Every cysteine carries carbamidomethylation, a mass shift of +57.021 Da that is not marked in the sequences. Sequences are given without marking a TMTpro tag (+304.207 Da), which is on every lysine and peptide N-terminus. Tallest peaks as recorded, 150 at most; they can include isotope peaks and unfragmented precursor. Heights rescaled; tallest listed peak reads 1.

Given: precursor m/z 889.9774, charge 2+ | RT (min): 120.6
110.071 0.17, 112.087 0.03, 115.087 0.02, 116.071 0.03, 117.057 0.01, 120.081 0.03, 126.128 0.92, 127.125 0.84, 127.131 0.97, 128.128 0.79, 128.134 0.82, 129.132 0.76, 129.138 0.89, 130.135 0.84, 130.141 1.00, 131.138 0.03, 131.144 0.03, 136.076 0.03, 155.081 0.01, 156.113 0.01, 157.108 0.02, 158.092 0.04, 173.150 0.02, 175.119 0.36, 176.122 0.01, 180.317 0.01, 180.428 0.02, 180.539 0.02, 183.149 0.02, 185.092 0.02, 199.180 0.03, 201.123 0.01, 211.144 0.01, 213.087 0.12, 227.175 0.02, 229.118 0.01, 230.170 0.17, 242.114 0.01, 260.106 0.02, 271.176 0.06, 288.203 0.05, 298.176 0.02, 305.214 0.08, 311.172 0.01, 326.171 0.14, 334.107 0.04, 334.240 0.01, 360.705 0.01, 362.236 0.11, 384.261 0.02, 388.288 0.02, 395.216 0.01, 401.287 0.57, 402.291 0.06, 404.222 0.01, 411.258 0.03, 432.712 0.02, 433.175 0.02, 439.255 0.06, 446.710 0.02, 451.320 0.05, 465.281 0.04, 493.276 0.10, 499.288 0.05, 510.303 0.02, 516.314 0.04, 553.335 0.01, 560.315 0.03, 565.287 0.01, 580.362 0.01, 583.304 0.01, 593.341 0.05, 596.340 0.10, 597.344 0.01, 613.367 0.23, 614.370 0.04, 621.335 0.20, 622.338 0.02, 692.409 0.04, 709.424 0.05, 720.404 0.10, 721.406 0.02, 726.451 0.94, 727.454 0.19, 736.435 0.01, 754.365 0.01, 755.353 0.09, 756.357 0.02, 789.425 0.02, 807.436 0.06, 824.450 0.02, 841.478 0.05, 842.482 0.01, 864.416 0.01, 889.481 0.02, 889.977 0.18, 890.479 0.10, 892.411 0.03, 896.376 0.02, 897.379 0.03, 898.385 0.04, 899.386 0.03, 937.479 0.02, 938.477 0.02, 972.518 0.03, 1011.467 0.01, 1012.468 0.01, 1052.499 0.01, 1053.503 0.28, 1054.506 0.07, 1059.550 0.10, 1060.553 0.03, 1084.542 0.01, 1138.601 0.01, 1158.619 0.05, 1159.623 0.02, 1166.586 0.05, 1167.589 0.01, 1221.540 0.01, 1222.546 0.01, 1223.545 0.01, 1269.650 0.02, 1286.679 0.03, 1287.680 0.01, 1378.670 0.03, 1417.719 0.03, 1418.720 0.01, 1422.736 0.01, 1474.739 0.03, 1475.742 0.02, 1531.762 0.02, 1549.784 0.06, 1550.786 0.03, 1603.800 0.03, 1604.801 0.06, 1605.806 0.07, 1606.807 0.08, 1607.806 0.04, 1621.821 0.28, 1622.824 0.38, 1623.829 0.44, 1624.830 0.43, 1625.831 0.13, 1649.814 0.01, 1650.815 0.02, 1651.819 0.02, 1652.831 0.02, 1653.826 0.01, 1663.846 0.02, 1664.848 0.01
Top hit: GMQVSMDIPDILR - very strong, 99%
Modified residues: only the fixed ones
Molecular formula: C70[13C]7H132N18[15N]2O23S2
Mass error: +0.6 ppm
Intensity explained: 79%
Backbone bonds with an ion: 12 of 12
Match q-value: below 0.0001
Source protein: Nebulette (NEBL, O76041)
Protein's organism: Homo sapiens
Fragment ions: 112.09 -> imm(R-NH3), 126.13 -> tag reporter, 127.13 -> tag reporter, 127.13 -> tag reporter, 128.13 -> tag reporter, 128.13 -> tag reporter, 129.13 -> tag reporter, 129.14 -> tag reporter, 130.14 -> tag reporter, 130.14 -> tag reporter, 131.14 -> tag reporter, 131.14 -> tag reporter, 157.11 -> y1-H2O+, 158.09 -> y1-NH3+, 175.12 -> y1+, 176.12 -> y1+ isotope, 183.15 -> internal-IP-CO, 185.09 -> internal-PD-CO, 199.18 -> internal-IL-CO, 201.12 -> internal-DI-CO, 211.14 -> internal-IP, 213.09 -> internal-PD, 227.18 -> internal-IL, 229.12 -> internal-DI, 260.11 -> internal-MQ, 271.18 -> y2-NH3+, 288.20 -> y2+, 305.21 -> tag ion, 326.17 -> internal-DIP, 334.11 -> internal-SMD, 334.24 -> a1+, 362.24 -> b1+, 384.26 -> y3-NH3+, 401.29 -> y3+, 402.29 -> y3+ isotope, 433.18 -> internal-VSMD, 439.26 -> internal-IPDI, 465.28 -> a2+, 493.28 -> b2+, 499.29 -> y4-NH3+, 516.31 -> y4+, 593.34 -> a3+, 596.34 -> y5-NH3+, 597.34 -> y5-NH3+ isotope, 613.37 -> y5+, 614.37 -> y5+ isotope, 621.34 -> b3+, 622.34 -> b3+ isotope, 692.41 -> a4+, 709.42 -> y6-NH3+, 720.40 -> b4+, 721.41 -> b4+ isotope, 726.45 -> y6+, 727.45 -> y6+ isotope, 789.43 -> b5-H2O+, 807.44 -> b5+, 824.45 -> y7-NH3+, 841.48 -> y7+, 842.48 -> y7+ isotope, 889.98 -> precursor++, 890.48 -> precursor++ isotope, 938.48 -> b6+, 972.52 -> y8+, 1053.50 -> b7+, 1054.51 -> b7+ isotope, 1059.55 -> y9+, 1060.55 -> y9+ isotope, 1158.62 -> y10+, 1159.62 -> y10+ isotope, 1166.59 -> b8+, 1167.59 -> b8+ isotope, 1269.65 -> y11-NH3+, 1286.68 -> y11+, 1287.68 -> y11+ isotope, 1378.67 -> b10+, 1417.72 -> y12+, 1418.72 -> y12+ isotope

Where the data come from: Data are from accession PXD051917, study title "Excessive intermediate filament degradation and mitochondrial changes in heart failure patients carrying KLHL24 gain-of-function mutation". Organism of origin: Homo sapiens. Digest: trypsin. Fragmentation by HCD; spectra measured on Orbitrap Exploris 480.